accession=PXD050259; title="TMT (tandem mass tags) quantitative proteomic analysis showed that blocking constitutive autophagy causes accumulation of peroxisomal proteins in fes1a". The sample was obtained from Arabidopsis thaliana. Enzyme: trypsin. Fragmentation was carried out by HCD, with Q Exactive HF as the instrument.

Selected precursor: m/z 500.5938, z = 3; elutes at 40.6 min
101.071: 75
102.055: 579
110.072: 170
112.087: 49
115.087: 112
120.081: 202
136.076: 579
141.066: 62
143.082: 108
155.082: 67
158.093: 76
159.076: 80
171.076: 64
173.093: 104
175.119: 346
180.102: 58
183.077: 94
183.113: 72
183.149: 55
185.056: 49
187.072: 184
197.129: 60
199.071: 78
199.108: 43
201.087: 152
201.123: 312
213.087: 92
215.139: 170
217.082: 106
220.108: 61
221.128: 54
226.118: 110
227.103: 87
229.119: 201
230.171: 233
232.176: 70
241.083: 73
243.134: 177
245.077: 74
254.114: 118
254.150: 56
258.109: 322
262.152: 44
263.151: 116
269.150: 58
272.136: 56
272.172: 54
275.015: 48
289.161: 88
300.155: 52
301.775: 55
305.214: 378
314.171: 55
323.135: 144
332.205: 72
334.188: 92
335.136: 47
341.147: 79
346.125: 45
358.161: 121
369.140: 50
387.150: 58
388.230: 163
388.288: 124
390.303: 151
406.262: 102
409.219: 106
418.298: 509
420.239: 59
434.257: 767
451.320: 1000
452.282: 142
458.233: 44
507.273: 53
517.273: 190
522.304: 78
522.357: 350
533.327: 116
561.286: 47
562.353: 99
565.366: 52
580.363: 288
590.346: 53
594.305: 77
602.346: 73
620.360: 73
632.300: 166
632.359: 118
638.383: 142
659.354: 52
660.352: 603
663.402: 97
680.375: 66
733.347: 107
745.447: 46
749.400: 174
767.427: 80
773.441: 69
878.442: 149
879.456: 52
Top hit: [TMTpro]-IYGETDEVNR (confidence 0.99)
Molecular formula: C58[13C]7H103N15[15N]2O23 | From protein: Magnesium protoporphyrin IX methyltransferase, chloroplastic (CHLM, Q9SW18) | Taxon: Arabidopsis thaliana | Precursor neutral mass: 1498.760 Da | Order taken from the database: Y2-G3
Explained peaks: imm(E) (102.06), imm(R-NH3) (112.09), imm(Y) (136.08), y(1)-NH3 (158.09), y(1) (175.12), y(2)-NH3 (272.14), y(2) (289.16), tag ion (305.21), y(3) (388.23), a(1) (390.30), b(1) (418.30), y(4) (517.27), y(5) (632.30), b(3) (638.38), y(6) (733.35), b(4) (767.43)